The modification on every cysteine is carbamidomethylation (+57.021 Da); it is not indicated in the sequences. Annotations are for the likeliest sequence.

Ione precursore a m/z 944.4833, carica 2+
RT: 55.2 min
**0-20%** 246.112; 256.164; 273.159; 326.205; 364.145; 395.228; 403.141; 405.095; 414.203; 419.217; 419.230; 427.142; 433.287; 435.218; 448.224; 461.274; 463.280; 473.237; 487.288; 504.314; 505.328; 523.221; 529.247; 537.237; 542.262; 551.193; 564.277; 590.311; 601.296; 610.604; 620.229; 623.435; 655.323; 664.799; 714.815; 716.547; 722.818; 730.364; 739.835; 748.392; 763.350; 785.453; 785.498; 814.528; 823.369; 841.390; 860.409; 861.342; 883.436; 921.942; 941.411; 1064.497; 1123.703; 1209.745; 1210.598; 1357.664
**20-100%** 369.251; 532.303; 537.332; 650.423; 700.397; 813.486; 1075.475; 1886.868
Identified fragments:
y10: 1075.475
b3 +LAA: 256.164
b4 +L: 369.251
b5 +Y: 532.303
b7 +PA: 700.397
b8 +I: 813.486
b12: 1209.745
y4-H2O: 403.141
y8-H2O: 861.342
a5: 504.314
int AALY: 419.230
int PVISEE: 655.323
Peptide call: LAALYPAIPVISEEDASE (high)
PTMs: none; Theoretical neutral mass: 1886.9513 Da; Precursor error: +0.4 ppm; Bond coverage: 6 of 17; Protein: 3'(2'),5'-bisphosphate nucleotidase CysQ (cysQ, A0A0H3CCK9); Measured neutral mass: 1886.952 Da

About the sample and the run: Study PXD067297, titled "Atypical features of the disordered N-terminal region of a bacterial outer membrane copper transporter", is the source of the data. Sample: Caulobacter vibrioides NA1000. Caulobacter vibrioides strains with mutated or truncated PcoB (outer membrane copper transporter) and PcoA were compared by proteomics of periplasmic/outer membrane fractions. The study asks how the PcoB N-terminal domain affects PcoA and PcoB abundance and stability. The sample: strain: NA1000; medium: PYE. Enzyme used for proteolysis: trypsin. Measurements were performed with timsTOF Pro as the instrument.